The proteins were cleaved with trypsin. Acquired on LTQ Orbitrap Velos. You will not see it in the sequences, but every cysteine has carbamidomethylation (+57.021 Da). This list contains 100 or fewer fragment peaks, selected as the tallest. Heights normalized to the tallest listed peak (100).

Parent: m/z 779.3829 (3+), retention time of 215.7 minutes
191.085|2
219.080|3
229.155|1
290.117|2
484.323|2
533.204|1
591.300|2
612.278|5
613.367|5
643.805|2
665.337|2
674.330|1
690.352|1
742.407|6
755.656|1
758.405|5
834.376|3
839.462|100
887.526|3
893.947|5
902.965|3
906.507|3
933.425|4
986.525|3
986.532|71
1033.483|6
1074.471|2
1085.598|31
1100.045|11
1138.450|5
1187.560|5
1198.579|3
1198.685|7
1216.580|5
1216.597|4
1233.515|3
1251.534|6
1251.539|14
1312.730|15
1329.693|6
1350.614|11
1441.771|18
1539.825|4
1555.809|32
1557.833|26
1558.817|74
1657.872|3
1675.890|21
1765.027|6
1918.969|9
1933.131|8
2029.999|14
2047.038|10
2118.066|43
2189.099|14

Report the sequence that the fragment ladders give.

Neutral precursor mass: 2335.127 Da, from m/z 779.3829 at charge 3+.

y series, read from the C-terminus, beginning at water plus a proton (19.018):
y ion 484.323: +465.305 = a gap that this step does not resolve
y ion 613.367: +129.044 = E
y ion 742.407: +129.040 = E
y ion 839.462: +97.055 = P
y ion 986.532: +147.070 = F
y ion 1085.598: +99.066 = V
y ion 1198.685: +113.087 = L/I
y ion 1312.730: +114.045 = N
y ion 1441.771: +129.041 = E
y ion 1675.890: +234.119 = a gap (could be A + Y, or F + S, or H + P, in either order)
y ion 1918.969: +243.079 = a gap (could be D + Q, or E + N, in either order)
y ion 2047.038: +128.069 = Q
y ion 2118.066: +71.028 = A
y ion 2189.099: +71.033 = A
Subtracting the last y ion from MH+: 147.04 = M(+15.99)

Start at 1.007 (a proton) and follow the b series from the N-terminus:
b2 219.080: +218.073 = a gap (could be A + M(+15.99), or M + S, in either order)
b3 290.117: +71.037 = A
b5 533.204: +243.087 = a gap (could be D + Q, or E + N, or G + W, in either order)
b ion 1138.450: +605.246 = a gap that this step does not resolve
b ion 1251.539: +113.089 = L/I
b ion 1350.614: +99.075 = V

b 533.204 plus y 1918.969 differs from the neutral mass plus two protons by 115.03 = D
b 533.204 plus y 1675.890 differs from the neutral mass plus two protons by 128.05 = Q

What the steps support is M(ox)AAQDQ[234.119]ENLVFPEE[465.305]; they leave the rest open. Each L may be isoleucine.

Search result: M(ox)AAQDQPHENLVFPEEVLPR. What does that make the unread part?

234.119: PH, 234.112 by calculation
465.305: VLPR, 465.306 by calculation
Its calculated mass is 2335.127 Da, and the precursor gives 2335.127.

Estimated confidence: 99%
Peak identities: y4 484.32 | y5 +E 613.37 | y6 +E 742.41 | y7 +P 839.46 | y8 +F 986.53 | y9 +V 1085.60 | y10 +L 1198.69 | y11 +N 1312.73 | y12 +E 1441.77 | y14 +PH 1675.89 | y16 +DQ 1918.97 | y17 +Q 2047.04 | y18 +A 2118.07 | y19 +A 2189.10 | b2 +M(ox)A 219.08 | b3 +A 290.12 | b5 +QD 533.20 | b10 1138.45 | b11 +L 1251.54 | b12 +V 1350.61 | y14-H2O 1657.87 | y17-NH3 2030.00 | a2 191.09